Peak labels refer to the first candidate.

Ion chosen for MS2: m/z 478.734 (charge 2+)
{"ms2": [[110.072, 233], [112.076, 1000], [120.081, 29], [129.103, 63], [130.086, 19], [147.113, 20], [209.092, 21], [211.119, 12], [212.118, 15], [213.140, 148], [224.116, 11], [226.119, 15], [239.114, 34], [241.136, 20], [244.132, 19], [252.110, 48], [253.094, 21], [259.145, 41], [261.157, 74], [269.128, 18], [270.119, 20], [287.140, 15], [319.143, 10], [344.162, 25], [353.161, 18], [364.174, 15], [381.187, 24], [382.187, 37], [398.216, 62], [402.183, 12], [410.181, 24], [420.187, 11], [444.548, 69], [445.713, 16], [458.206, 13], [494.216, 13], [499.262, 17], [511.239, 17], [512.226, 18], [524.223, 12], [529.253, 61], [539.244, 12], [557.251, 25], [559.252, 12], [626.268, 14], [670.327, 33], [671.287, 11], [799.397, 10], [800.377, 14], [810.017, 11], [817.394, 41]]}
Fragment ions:
- immonium H, 110.072
- a1, 112.076
- immonium F, 120.081
- y1-18, 129.103
- y1-17, 130.086
- y1, 147.113
- int TH-28, 211.119
- int HN-28, 224.116
- int TH, 239.114
- y2-17, 244.132
- int HN, 252.110
- a2, 259.145
- y2, 261.157
- b2-18, 269.128
- b2, 287.140
- int FGN, 319.143
- b3, 344.162
- y3-17, 381.187
- y3, 398.216
- int GNTH, 410.181
- int FGNT, 420.187
- b4, 458.206
- y4, 499.262
- b5, 559.252
- y6, 670.327
- y7-17, 800.377
- y7, 817.394
Potential peptides: {"[Acetyl]-PFGNTHNK": "near certain, 99%"}
Mods: acetylation on the N-terminus
Molecular formula: C42H61N13O13
Calculated mass: 955.4512 Da
Intensity explained: 75%
Bonds covered: 7 of 7

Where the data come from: The sample material stems from Homo sapiens. Digestion: trypsin. Acquired with HCD fragmentation.